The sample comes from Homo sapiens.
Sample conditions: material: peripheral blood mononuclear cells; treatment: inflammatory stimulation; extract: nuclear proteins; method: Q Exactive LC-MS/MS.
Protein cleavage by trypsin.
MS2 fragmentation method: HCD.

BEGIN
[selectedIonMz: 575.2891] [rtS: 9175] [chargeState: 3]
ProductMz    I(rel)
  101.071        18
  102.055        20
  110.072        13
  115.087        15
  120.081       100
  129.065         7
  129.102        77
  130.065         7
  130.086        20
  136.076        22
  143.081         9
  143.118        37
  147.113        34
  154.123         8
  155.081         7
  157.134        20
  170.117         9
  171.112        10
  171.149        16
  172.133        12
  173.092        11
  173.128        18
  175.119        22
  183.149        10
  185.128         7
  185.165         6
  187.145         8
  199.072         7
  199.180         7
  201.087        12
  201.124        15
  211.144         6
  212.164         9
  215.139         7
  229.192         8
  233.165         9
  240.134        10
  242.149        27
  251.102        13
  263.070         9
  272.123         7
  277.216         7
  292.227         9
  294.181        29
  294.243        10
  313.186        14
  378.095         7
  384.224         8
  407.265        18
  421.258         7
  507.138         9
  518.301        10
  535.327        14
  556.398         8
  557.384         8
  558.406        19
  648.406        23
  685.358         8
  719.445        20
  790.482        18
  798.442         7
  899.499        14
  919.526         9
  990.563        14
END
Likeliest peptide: M(ox)DDEKVAEAALQIFK (prob. 0.99)
Molecular formula: C75H122N18O26S; Calculated monoisotopic mass: 1722.8498 Da; Backbone bonds with an ion: 12 of 14; Protein's organism: Homo sapiens
Annotated peaks: 101.071 Q immonium | 102.055 E immonium | 120.081 F immonium | 129.102 y1-H2O | 130.086 y1-NH3 | 147.113 y1 | 199.072 b2-CH4SO | 263.070 b2 | 272.123 internal AEA | 294.181 y2 | 313.186 internal ALQ | 378.095 b3 | 384.224 internal AALQ | 407.265 y3 | 507.138 b4 | 518.301 y4-NH3 | 535.327 y4 | 648.406 y5 | 719.445 y6 | 790.482 y7 | 919.526 y8 | 990.563 y9